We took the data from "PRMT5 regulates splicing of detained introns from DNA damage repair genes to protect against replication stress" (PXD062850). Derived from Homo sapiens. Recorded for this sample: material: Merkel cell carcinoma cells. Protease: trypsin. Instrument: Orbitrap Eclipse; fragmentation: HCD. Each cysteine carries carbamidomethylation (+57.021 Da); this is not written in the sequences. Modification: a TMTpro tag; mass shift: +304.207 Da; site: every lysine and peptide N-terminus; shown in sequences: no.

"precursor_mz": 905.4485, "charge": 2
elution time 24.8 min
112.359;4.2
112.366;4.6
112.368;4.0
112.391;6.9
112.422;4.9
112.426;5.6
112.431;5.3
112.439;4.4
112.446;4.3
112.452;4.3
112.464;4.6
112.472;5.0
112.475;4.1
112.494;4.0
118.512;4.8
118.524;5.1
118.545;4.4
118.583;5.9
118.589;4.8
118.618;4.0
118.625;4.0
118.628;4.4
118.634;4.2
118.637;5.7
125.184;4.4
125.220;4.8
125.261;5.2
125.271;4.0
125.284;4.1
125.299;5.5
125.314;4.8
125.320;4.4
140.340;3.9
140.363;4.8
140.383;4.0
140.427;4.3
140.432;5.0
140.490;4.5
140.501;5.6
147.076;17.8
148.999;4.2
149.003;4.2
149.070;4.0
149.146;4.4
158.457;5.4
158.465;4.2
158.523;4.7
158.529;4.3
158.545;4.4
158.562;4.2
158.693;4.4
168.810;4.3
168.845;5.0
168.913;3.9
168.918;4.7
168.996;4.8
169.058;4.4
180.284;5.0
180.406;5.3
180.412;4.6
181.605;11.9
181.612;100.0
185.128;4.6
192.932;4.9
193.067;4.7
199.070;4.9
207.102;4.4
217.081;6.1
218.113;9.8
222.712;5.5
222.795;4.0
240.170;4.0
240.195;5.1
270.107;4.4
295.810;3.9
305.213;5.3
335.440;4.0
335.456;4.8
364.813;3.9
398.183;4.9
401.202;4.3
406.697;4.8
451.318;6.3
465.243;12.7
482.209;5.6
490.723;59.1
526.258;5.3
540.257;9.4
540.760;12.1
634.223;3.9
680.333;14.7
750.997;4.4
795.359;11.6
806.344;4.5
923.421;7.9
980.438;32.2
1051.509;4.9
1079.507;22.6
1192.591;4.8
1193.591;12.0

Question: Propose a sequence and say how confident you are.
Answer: CSQDQGVLASELAQ
Match confidence: 99%

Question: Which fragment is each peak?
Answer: {"y1": 147.076, "y2": 218.113, "cleaved tag": 305.213, "b1": 465.243, "b3": 680.333, "b4": 795.359, "b5": 923.421, "b6": 980.438, "a7": 1051.509, "b7": 1079.507, "b8": 1192.591}

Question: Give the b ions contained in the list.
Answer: b1, b3, b4, b5, b6, b7 and b8.

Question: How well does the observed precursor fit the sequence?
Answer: The error is -4.1 ppm relative to the theoretical m/z of 905.4522.

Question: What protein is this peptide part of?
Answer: Coiled-coil domain-containing protein 86 (CCDC86, Q9H6F5), residues 127 to 140.